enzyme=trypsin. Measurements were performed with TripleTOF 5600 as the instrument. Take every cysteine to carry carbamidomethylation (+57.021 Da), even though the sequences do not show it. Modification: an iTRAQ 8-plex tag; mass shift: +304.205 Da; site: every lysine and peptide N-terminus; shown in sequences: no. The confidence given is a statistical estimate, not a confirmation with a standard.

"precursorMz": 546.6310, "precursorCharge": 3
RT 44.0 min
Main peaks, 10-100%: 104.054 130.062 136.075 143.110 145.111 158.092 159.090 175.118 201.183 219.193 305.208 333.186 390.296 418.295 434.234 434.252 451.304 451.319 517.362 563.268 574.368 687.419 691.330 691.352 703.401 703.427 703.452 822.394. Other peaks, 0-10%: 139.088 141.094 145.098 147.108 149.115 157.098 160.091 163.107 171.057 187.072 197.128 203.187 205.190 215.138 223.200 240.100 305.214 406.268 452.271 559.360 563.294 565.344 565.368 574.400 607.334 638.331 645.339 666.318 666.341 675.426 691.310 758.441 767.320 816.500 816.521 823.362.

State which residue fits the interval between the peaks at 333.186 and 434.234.
Here the gap is 101.048, a match for threonine (T) with its residue mass of 101.048.

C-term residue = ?
Arginine, written R.

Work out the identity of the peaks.
175.118: y1; 333.186: y3; 434.234: y4; 691.330: y6; 418.295: b1; 517.362: b2; 703.427: b4; 158.092: y1-NH3; 390.296: a1; 104.054: imm(M); 305.214: cleaved tag

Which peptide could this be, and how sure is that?
LVGEIMQETGTR
P(correct): 99%

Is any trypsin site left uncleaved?
No site was missed.

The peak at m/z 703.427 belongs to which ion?
At m/z 703.427 the ion is b4, which denotes the first 4 residues (LVGE), charge 1+.

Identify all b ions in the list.
b1, b2 and b4.